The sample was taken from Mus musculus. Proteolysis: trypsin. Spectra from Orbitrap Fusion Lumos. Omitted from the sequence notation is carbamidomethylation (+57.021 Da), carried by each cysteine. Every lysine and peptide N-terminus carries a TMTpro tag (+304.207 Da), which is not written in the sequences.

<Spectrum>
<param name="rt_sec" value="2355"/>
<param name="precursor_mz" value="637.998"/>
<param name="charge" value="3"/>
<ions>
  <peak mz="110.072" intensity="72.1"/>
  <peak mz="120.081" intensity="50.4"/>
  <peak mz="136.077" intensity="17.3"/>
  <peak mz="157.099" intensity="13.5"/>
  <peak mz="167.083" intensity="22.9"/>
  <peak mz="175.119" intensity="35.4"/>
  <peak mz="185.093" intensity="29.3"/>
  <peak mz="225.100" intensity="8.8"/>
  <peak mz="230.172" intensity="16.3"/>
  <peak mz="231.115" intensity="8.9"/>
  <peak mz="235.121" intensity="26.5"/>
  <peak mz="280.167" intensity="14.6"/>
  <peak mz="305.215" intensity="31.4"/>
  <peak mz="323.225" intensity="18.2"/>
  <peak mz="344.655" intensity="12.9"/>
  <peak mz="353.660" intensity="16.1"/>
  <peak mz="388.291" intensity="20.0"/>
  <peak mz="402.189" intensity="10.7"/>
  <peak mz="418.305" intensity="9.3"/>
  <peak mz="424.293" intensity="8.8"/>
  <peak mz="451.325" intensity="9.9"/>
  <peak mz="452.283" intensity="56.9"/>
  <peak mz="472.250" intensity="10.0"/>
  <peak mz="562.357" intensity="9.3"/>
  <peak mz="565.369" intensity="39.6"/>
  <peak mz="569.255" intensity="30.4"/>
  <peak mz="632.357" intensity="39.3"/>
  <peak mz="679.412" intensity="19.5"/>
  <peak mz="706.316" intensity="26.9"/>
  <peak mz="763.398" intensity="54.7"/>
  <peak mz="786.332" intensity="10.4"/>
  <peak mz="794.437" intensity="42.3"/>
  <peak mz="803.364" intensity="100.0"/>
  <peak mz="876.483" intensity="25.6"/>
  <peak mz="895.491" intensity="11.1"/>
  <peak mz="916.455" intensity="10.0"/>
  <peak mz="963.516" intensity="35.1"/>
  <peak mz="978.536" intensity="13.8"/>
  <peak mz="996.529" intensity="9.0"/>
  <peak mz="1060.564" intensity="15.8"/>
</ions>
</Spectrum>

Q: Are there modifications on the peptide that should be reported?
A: No, there is none to report.

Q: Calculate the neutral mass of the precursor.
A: Subtract 1.00728 from the m/z and multiply the result by 3: 1910.972 Da.

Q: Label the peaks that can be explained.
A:
y1 +R 175.119
y4 +SCF 569.255
y5 +H 706.316
y5(2+) 353.660
y6 +P 803.364
y6(2+) 402.189
y7 +L 916.455
b1 +F 452.283
b2 +L 565.369
b3 +N 679.412
b4 +D 794.437
b5 +T 895.491
b6 +T 996.529
y5-H2O(2+) 344.655
y6-NH3 786.332
b6-H2O 978.536
a1 424.293
internal HS 225.100
internal PH 235.121
imm H 110.072
imm F 120.081
tag ion 305.215

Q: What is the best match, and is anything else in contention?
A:
1) FLNDTTLPHSCFR	confident, 99%

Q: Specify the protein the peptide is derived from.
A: Unconventional myosin-Ib (Myo1b, P46735), residues 499 to 511.

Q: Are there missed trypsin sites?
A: None were missed.

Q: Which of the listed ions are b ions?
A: b1, b2, b3, b4, b5 and b6.

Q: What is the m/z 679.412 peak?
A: At m/z 679.412: b3, corresponding to the first 3 residues (FLN), charge 1+.